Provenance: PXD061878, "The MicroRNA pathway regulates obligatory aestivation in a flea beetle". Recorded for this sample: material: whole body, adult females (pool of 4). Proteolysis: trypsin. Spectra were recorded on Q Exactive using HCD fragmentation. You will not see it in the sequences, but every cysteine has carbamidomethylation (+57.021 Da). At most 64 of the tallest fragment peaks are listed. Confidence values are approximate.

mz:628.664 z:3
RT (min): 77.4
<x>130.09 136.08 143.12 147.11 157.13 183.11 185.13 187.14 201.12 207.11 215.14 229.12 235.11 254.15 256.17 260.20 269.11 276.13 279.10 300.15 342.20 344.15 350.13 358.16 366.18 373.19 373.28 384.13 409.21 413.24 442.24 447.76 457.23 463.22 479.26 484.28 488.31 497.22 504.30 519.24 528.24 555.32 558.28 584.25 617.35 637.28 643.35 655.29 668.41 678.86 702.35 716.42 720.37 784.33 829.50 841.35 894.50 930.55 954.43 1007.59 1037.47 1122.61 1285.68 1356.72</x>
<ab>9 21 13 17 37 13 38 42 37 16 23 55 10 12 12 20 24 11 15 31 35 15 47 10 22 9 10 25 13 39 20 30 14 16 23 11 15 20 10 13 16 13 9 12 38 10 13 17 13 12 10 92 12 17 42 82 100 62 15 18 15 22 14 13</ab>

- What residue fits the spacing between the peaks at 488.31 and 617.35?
  The step is 129.04; glutamate (E) has residue mass 129.04 and matches it.

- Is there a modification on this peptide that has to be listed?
  No, there is none to report.

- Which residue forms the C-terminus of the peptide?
  That is lysine (K).

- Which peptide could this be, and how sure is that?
  MHDISAEGITLVEDILK
Match confidence: near certain, 99%

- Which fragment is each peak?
  y1 (147.11), y2 (260.20), y3 (373.28), y3++ (187.14), y4 (488.31), y5 (617.35), y6 (716.42), y7 (829.50), y8 (930.55), b2 (269.11), b3 (384.13), b4 (497.22), b5 (584.25), b6 (655.29), b7 (784.33), b8 (841.35), b9 (954.43), b10++ (528.24), y1-NH3 (130.09), b6-H2O (637.28), b10-H2O (1037.47), b10-H2O++ (519.24), int(IS-H2O) (183.11), int(IS) (201.12), int(IT) (215.14), int(DI) (229.12), int(EGI) (300.15), int(LVE) (342.20), int(VED) (344.15), int(EDI) (358.16), int(HDI) (366.18), int(LVED) (457.23)

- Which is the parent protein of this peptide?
  Protein ROP (PSYICH_LOCUS11462, A0A9P0GIJ9), residues 56 to 72.

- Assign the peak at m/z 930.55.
  m/z 930.55 corresponds to y8, i.e. the last 8 residues (TLVEDILK), charge 1+.

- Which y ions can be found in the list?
  y1, y2, y3, y4, y5, y6, y7 and y8.

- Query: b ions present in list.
  b2, b3, b4, b5, b6, b7, b8, b9 and b10.